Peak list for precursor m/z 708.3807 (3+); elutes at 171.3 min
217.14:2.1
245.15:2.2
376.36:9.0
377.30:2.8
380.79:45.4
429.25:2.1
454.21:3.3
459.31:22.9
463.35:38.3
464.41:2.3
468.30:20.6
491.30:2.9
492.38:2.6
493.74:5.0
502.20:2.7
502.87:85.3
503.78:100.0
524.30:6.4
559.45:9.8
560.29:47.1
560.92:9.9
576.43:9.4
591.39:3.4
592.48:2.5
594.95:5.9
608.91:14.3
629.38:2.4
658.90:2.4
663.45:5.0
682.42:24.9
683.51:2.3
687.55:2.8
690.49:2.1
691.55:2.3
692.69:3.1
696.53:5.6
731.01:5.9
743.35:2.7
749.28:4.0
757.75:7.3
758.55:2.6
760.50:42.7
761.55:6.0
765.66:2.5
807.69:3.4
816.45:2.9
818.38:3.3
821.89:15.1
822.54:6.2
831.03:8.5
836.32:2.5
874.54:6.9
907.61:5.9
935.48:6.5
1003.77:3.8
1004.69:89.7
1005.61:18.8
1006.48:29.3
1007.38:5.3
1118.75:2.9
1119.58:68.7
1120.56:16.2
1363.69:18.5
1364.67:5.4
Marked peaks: 376.36 [y1], 463.35 [y2], 576.43 [y3], 663.45 [y4], 760.50 [y5], 380.79 [y5²⁺], 907.61 [y6], 1004.69 [y7], 502.87 [y7²⁺], 594.95 [y9²⁺], 749.28 [b4], 836.32 [b5], 935.48 [b6], 468.30 [b6²⁺], 1006.48 [b7], 503.78 [b7²⁺], 1119.58 [b8], 560.29 [b8²⁺], 608.91 [b9²⁺], 1363.69 [b10], 682.42 [b10²⁺], 731.01 [b11²⁺], 831.03 [b13²⁺], 816.45 [y13-H2O²⁺], 818.38 [b5-H2O], 821.89 [b13-H2O²⁺], 559.45 [y8²⁺ or y3-NH3], 464.41 [y2 isotope], 761.55 [y5 isotope], 1005.61 [y7 isotope], 1007.38 [b7 isotope], 1120.56 [b8 isotope], 1364.67 [b10 isotope]
Leading candidate: [TMT6plex]-M[Oxidation]PDC[Carbamidomethyl]SVALPFPSISK[TMT6plex]
Probability correct: 0.99
Alternative assignments: none
Mods: a TMT 6/10/11-plex tag on the N-terminus, oxidation on M1, carbamidomethylation on C4 and a TMT 6/10/11-plex tag on K15 | Elemental formula: C89[13C]8H157N19[15N]2O27S2 | Bonds covered: 11 of 14 | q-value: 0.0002 | From protein: Mediator of DNA damage checkpoint protein 1 (MDC1, Q14676) | Position in protein: 59-73 | Species: Homo sapiens | Measured neutral mass: 2122.120 Da | Residues the ladder does not order: M1-C4

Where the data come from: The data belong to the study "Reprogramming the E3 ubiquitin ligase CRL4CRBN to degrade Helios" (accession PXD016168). Species: Homo sapiens. Conditions of this sample: run type: fraction series; strain: Jurkat; material: cells; health: T-cell acute lymphoblastic leukemia cell line; time: 4 hours; tmt channels: vehicle (DMSO) x3, ALV1 1 µM, ALV2 1 µM; fraction: 24. Enzyme used for proteolysis: trypsin. Acquisition details: instrument Orbitrap Fusion Lumos, fragmentation CID. Expect fragment mass errors of up to 0.5 m/z.